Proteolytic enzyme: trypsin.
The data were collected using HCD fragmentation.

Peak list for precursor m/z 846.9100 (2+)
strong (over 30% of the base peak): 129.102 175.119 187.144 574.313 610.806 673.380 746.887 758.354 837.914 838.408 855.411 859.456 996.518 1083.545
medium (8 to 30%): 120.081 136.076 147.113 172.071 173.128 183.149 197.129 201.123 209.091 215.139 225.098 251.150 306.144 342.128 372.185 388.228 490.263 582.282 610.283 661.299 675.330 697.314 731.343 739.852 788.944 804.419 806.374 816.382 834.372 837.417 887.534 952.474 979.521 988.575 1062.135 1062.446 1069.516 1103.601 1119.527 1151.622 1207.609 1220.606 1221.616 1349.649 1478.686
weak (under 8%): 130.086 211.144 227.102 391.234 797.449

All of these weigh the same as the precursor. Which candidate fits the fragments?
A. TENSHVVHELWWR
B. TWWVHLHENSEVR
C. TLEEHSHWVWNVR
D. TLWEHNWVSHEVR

Best fit: C
Totals of matched b and y ions: 1 for A, 2 for B, 18 for C and 5 for D.

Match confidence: 0.99
Ion assignments: y1 at 175.12, a2 at 187.14, b2-H2O at 197.13, b2 at 215.14, internal HS at 225.10, y3 at 388.23, y4 at 574.31, b5 at 610.28, y9++ at 610.81, y5 at 673.38, y10++ at 675.33, b6 at 697.31, y11-NH3++ at 731.34, y11++ at 739.85, a7 at 806.37, b7 at 834.37, precursor-H2O++ at 837.91, precursor-NH3++ at 838.41, y6 at 859.46, y7 at 996.52, y8 at 1083.55, b9 at 1119.53, y9 at 1220.61, y9 isotope at 1221.62, y10 at 1349.65, y11 at 1478.69